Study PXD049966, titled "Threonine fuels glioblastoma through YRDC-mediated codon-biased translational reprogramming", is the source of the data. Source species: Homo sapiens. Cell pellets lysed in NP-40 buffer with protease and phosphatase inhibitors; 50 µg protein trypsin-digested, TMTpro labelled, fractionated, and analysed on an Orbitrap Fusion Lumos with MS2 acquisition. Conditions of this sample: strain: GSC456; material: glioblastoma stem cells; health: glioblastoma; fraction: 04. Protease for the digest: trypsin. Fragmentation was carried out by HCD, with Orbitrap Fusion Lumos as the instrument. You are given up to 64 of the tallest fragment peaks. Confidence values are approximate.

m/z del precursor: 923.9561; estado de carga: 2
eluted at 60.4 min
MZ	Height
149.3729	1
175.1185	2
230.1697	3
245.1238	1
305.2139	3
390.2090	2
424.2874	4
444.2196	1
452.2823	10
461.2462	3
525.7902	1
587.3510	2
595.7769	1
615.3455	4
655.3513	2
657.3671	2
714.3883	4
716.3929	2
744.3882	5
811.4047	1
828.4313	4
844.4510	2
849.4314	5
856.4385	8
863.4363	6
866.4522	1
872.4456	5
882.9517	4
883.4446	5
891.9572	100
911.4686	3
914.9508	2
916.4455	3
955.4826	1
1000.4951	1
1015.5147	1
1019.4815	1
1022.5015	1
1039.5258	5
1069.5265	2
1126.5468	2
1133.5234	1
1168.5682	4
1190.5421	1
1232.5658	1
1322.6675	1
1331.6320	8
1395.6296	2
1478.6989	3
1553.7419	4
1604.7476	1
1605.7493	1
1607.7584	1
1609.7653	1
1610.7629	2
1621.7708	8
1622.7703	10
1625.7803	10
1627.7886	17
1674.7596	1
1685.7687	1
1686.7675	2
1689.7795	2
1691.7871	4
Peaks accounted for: y_1+ +R (175.1185) | y_4+ +GAS (390.2090) | y_5+ +A (461.2462) | y_7+ +PV (657.3671) | y_8+ +G (714.3883) | y_9+ +N (828.4313) | y_12+ +EQM[+15.9949] (1232.5658) | y_13+ +Y (1395.6296) | b_1+ +[+304.2071]-F (452.2823) | b_2+ +Y (615.3455) | b_3+ +E (744.3882) | b_4+ +Q (872.4456) | b_5+ +M[+15.9949] (1019.4815) | b_6+ +N (1133.5234) | b_7+ +G (1190.5421) | y_2-NH3+ (245.1238) | y_5-NH3+ (444.2196) | y_9-NH3+ (811.4047) | y_10-CH4SO+ (911.4686) | y_11-CH4SO+ (1039.5258) | y_12-CH4SO+ (1168.5682) | y_13-CH4SO+ (1331.6320) | b_5-CH4SO+ (955.4826) | b_6-CH4SO+ (1069.5265) | b_7-CH4SO+ (1126.5468) | b_9-CH4SO+ (1322.6675) | a_1+ (424.2874) | a_2+ (587.3510) | a_3+ (716.3929) | a_4+ (844.4510) | parent-CH4SO++ (891.9572) | parent-H2O++ (914.9508) | cleaved tag (305.2139)
Peptide candidates: {"[+304.2071]-FYEQM[+15.9949]NGPVAGASR": "99%"}
Modified residues: a TMTpro tag on the N-terminus and oxidation on M5
Molecular formula: C74[13C]7H124N20[15N]2O25S
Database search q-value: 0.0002
Measured neutral mass: 1845.898 Da